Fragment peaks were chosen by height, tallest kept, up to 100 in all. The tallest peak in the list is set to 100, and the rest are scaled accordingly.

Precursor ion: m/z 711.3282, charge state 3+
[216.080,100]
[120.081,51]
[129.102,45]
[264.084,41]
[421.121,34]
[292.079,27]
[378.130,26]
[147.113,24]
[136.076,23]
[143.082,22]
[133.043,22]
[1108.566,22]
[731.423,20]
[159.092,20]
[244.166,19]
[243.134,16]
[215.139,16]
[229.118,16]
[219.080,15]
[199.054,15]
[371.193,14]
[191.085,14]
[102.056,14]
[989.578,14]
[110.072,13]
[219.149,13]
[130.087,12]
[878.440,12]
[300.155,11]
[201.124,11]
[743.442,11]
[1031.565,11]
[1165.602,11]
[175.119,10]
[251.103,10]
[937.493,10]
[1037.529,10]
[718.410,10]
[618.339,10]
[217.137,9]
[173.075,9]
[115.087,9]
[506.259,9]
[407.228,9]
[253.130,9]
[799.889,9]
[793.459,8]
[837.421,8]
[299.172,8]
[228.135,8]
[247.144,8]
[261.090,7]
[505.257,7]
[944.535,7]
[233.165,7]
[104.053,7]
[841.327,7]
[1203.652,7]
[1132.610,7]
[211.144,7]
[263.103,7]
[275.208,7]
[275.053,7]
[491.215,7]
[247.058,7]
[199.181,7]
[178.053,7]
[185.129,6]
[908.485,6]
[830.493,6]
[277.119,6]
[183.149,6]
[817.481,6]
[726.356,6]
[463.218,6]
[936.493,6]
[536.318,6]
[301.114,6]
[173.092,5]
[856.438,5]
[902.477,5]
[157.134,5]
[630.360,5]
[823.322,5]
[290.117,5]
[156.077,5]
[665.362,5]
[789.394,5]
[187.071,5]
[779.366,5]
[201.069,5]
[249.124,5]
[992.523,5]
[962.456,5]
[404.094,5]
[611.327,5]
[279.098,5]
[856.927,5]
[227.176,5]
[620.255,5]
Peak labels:
147.11 → y1
275.21 → y2
536.32 → y4
665.36 → y5
793.46 → y6
908.49 → y7
1037.53 → y8
1108.57 → y9
611.33 → y10²⁺
726.36 → y12²⁺
799.89 → y13²⁺
856.44 → y14²⁺
292.08 → b2
421.12 → b3
129.10 → y1-H2O
130.09 → y1-NH3
133.04 → a1
264.08 → a2
300.16 → int. DIA
378.13 → int. FDD
491.22 → int. LFDD
102.06 → imm. E
104.05 → imm. M
120.08 → imm. F
Proposed peptide: C(cam)MELFDDIAEDKENFKK [confident, 99%]
PTMs: carbamidomethylation on C1
Share of listed intensity explained: 35%
Bond coverage: 13 of 16
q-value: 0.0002
Stretches of unproven order: C1-M2, N14-F15

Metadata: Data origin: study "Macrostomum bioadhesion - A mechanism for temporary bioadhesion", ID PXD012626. The sample comes from Macrostomum lignano. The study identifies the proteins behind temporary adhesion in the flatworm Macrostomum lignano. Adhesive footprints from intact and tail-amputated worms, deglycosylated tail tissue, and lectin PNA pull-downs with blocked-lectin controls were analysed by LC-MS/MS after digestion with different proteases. Sample conditions: strain: DV1; material: tail tissue; extract: deglycosylated. The protein sample was treated with trypsin for digestion. For these measurements the instrument was Q Exactive and fragmentation was done by HCD.